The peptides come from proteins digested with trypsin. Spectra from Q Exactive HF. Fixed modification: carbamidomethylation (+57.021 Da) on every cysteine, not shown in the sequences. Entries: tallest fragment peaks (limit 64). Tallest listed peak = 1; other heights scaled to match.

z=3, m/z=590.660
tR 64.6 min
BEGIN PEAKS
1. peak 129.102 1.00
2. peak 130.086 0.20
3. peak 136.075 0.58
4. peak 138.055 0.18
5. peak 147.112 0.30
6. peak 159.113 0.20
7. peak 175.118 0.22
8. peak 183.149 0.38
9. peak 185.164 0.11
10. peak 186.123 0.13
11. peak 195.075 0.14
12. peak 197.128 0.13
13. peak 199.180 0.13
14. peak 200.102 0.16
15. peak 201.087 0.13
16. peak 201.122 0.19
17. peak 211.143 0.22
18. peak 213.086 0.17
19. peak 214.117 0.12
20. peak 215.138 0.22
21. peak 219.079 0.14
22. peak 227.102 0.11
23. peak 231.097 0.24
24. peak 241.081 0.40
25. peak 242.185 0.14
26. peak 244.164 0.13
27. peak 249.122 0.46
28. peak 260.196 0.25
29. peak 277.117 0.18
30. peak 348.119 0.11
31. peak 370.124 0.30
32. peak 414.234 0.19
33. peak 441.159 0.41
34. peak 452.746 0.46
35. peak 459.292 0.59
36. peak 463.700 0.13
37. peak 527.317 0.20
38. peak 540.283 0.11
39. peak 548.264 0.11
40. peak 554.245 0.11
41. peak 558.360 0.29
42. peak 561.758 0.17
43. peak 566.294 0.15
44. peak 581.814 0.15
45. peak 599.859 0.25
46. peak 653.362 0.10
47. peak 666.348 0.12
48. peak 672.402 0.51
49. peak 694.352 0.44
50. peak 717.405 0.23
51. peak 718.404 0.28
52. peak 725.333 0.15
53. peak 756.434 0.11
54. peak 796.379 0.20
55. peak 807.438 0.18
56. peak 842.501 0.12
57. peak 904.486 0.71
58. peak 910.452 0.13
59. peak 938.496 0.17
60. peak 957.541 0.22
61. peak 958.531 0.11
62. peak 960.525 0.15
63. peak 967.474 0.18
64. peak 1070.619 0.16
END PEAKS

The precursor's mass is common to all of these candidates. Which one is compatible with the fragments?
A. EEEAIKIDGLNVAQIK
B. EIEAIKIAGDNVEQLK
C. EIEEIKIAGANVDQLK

The answer is EEEAIKIDGLNVAQIK, option A. How many b and y ions does each candidate match? 10 for A, 2 for B and 2 for C.

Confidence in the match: 99%
Peak annotations: 129.102 -> y1-H2O | 130.086 -> y1-NH3 | 147.112 -> y1 | 231.097 -> a2 | 241.081 -> b2-H2O | 242.185 -> y2-H2O | 260.196 -> y2 | 370.124 -> b3-H2O | 414.234 -> internal KIDG | 441.159 -> b4-H2O | 459.292 -> y4 | 554.245 -> b5-H2O | 558.360 -> y5 | 599.859 -> y11++ | 672.402 -> y6 | 756.434 -> y14++ | 842.501 -> y8 | 910.452 -> b8-H2O | 957.541 -> y9 | 967.474 -> b9-H2O | 1070.619 -> y10